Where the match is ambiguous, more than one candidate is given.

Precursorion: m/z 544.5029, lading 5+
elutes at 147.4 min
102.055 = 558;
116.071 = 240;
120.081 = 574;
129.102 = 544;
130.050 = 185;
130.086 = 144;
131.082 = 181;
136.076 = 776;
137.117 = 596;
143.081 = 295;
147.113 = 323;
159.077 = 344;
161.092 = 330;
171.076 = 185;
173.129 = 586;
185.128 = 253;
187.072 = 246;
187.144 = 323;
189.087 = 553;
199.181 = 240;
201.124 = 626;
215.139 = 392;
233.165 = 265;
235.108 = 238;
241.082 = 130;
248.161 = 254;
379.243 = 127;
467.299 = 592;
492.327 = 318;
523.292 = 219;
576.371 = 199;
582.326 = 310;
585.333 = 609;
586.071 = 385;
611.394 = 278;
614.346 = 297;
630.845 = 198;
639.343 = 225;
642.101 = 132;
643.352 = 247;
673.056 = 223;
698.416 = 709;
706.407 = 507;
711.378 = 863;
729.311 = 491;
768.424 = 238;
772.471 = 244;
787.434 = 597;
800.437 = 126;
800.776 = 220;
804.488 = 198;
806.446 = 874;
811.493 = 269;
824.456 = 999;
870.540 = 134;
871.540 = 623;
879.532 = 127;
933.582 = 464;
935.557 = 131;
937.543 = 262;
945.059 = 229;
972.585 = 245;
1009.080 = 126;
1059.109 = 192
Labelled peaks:
824.456  b23+++
806.446  y22+++
201.124  b2
787.434  y21+++
173.129  a2
102.055  Imm-E
129.102  y1-H2O
706.407  y18+++
147.113  y1
248.161  y2
772.471  y13++
116.071  y2-NH3++
768.424  y20+++
576.371  y5
804.488  y7
1059.109  y18++
130.086  y1-NH3
870.540  y15-H2O++
935.557  y16-NH3++
879.532  y15++
Assignment: ISTGGGETEETLKKLLQEEVTKVTK, probability 90%
Molecular formula: C117H204N30O43; Calculated monoisotopic mass: 2717.4699 Da; Matched intensity: 34%; Backbone bonds with an ion: 11 of 24; Protein match: Periostin (POSTN, Q15063); Position in protein: 765-789; Neutral mass: 2717.478 Da; Residues the ladder does not order: I1-S2, G6-E7, T8-E10, T11-L12, K13-E18, E19-V20, T21-V23

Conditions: Sampled organism(s): Homo sapiens. Recorded for this sample: material: FFPE prostate tissue; extract: whole cell protein extract; method: super-SILAC spike-in, SAX fractionation, Q Exactive. Digestion was done with trypsin. For these spectra the fragmentation method was HCD.